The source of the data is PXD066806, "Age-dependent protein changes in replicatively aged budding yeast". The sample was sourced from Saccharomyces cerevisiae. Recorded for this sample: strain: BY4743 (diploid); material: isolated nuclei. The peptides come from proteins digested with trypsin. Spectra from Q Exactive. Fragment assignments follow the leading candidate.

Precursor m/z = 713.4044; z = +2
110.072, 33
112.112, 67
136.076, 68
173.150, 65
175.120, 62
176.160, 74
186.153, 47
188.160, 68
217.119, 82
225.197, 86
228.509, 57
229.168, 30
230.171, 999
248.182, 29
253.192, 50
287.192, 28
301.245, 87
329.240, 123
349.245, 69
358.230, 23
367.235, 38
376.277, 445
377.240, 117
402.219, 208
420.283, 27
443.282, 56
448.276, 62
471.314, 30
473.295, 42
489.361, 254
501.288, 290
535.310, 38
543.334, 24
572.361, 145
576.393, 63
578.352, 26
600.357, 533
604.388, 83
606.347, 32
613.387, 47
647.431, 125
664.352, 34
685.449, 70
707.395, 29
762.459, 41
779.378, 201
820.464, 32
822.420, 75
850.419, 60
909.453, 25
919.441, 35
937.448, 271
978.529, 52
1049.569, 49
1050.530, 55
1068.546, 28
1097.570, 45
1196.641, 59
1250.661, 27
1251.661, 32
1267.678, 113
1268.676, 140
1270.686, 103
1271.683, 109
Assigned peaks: 376.28 -> y1 +K[TMT6plex], 489.36 -> y2 +I, 576.39 -> y3 +S, 647.43 -> y4 +A, 762.46 -> y5 +D, 978.53 -> y7 +SE, 1049.57 -> y8 +A, 377.24 -> b1 +[TMT6plex]-F, 448.28 -> b2 +A, 535.31 -> b3 +S, 664.35 -> b4 +E, 779.38 -> b5 +D, 850.42 -> b6 +A, 937.45 -> b7 +S, 1050.53 -> b8 +I, 919.44 -> b7-H2O, 349.25 -> a1, 420.28 -> a2, 822.42 -> a6, 909.45 -> a7, 230.17 -> tag ion
Hits:
#1 [TMT6plex]-FASEDASIK[TMT6plex] (confidence 99%)
Modifications: a TMT 6/10/11-plex tag on the N-terminus and a TMT 6/10/11-plex tag on K9 | Chemical formula: C58[13C]8H106N12[15N]2O20 | Theoretical neutral mass: 1424.7917 Da | Intensity explained: 48% | Backbone bonds with an ion: 8 of 8 | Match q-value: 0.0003 | Organism: Saccharomyces cerevisiae | Precursor neutral mass: 1424.794 Da | Order taken from the database: none